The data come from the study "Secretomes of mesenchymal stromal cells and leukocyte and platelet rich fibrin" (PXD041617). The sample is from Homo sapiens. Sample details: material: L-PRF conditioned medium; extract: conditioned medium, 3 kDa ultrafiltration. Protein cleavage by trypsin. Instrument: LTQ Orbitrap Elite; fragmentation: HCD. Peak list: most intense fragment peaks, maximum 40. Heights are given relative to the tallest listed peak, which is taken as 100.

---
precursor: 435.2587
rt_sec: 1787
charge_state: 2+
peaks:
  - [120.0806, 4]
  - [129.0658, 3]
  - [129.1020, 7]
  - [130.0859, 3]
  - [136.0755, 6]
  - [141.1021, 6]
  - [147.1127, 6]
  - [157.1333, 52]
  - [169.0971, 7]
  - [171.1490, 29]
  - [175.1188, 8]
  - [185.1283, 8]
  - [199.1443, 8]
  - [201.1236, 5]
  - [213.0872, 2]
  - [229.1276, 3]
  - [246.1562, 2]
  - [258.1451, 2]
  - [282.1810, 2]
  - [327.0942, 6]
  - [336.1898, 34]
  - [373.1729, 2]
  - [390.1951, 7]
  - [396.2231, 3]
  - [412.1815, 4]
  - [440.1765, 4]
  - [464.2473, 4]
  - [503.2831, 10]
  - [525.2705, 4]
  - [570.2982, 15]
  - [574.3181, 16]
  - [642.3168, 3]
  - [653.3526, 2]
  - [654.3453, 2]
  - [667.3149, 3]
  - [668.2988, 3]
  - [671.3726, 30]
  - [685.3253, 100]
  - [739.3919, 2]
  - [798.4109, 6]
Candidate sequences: {"VVPALNEK": "secure"}
Elemental formula: C39H68N10O12
Calculated monoisotopic mass: 868.5018 Da
Precursor mass error: +1.2 ppm
Intensity explained: 39%
Backbone bonds with an ion: 5 of 7
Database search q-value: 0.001
Observed mass: 868.503 Da
Specificity: one end was not made by the enzyme
Stretches of unproven order: N6-E7
Fragment assignments: 147.1127: y1, 390.1951: y3, 503.2831: y4, 574.3181: y5, 671.3726: y6, 336.1898: y6^2+, 199.1443: b2, 129.1020: y1-H2O, 130.0859: y1-NH3, 258.1451: y2-H2O, 373.1729: y3-NH3, 654.3453: y6-NH3, 171.1490: a2, 282.1810: PAL internal, 396.2231: PALN internal, 525.2705: PALNE internal